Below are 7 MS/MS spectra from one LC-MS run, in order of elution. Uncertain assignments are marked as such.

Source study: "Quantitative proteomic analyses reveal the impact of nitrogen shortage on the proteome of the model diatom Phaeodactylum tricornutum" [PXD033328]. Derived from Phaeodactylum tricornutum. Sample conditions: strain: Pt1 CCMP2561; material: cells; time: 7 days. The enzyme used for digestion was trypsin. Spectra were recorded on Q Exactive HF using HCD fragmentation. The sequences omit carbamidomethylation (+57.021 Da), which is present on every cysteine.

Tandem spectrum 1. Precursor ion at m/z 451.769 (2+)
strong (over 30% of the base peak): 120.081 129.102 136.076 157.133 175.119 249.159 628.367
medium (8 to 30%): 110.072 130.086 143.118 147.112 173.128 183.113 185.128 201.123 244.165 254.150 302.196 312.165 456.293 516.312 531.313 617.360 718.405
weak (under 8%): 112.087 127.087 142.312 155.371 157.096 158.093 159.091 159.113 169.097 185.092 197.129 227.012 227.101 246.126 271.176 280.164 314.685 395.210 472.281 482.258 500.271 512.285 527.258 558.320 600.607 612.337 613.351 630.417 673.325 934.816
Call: ALTTEVIR [highly likely]
Fragment assignments: 175.119 [y(1)] | 516.312 [y(4)] | 617.360 [y(5)] | 718.405 [y(6)] | 185.128 [b(2)] | 158.093 [y(1)-NH3] | 271.176 [y(2)-NH3] | 157.133 [a(2)] | 112.087 [imm. R-NH3]

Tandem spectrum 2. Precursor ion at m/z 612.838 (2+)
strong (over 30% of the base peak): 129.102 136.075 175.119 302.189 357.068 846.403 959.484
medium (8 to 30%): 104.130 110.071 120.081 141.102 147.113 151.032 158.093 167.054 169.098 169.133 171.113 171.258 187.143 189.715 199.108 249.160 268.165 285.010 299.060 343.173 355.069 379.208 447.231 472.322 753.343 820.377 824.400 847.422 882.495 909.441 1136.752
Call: GREPTPDALLR [highly likely]
Fragment assignments: 175.119 [y(1)] | 472.322 [y(4)] | 882.495 [y(8)] | 343.173 [b(3)] | 753.343 [b(7)] | 824.400 [b(8)] | 158.093 [y(1)-NH3]

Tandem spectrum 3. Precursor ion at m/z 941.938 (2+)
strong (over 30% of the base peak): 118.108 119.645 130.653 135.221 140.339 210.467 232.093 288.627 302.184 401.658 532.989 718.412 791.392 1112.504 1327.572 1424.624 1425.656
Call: SGSLNPSQGYTTAGWSNR [about even]
Fragment assignments: 791.392 [y(7)] | 1112.504 [y(10)] | 232.093 [b(3)]

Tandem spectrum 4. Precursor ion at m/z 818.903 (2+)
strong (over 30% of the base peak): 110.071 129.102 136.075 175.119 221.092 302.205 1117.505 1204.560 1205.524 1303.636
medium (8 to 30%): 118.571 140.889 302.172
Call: YGIVSSTAGSNYYVR [highly likely]
Fragment assignments: 175.119 [y(1)] | 1204.560 [y(11)] | 1303.636 [y(12)] | 221.092 [b(2)] | 136.075 [imm. Y]

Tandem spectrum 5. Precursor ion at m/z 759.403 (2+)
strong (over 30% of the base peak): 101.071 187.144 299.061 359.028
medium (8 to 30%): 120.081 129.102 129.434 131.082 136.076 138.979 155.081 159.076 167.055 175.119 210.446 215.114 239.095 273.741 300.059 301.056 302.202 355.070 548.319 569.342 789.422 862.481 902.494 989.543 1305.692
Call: SAQLESLGYPLSPR [highly likely]
Fragment assignments: 175.119 [y(1)] | 569.342 [y(5)] | 789.422 [y(7)] | 989.543 [y(9)] | 159.076 [b(2)] | 131.082 [a(2)] | 101.071 [imm. Q] | 136.076 [imm. Y]

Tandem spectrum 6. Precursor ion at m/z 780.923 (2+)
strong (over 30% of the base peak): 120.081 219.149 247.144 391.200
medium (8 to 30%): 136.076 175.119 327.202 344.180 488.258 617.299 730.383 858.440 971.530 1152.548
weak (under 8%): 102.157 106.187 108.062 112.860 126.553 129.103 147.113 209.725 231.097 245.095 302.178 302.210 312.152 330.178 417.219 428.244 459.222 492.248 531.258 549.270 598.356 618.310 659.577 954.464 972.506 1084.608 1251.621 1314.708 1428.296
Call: FVTELLQLEAGANR [almost certain]
Fragment assignments: 175.119 [y(1)] | 417.219 [y(4)] | 488.258 [y(5)] | 617.299 [y(6)] | 730.383 [y(7)] | 858.440 [y(8)] | 971.530 [y(9)] | 1084.608 [y(10)] | 1314.708 [y(12)] | 247.144 [b(2)] | 330.178 [b(3)-H2O] | 459.222 [b(4)-H2O] | 219.149 [a(2)] | 231.097 [internal-TE] | 344.180 [internal-TEL] | 120.081 [imm. F]

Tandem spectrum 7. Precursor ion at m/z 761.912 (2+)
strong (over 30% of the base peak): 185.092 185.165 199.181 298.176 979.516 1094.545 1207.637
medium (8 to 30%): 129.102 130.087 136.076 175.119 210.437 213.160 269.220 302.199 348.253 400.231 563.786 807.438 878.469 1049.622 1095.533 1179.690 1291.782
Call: TTLLDTAELYGLGR [highly likely]
Fragment assignments: 175.119 [y(1)] | 807.438 [y(7)] | 878.469 [y(8)] | 979.516 [y(9)] | 1094.545 [y(10)] | 1207.637 [y(11)] | 185.092 [b(2)-H2O] | 298.176 [b(3)-H2O] | 136.076 [imm. Y]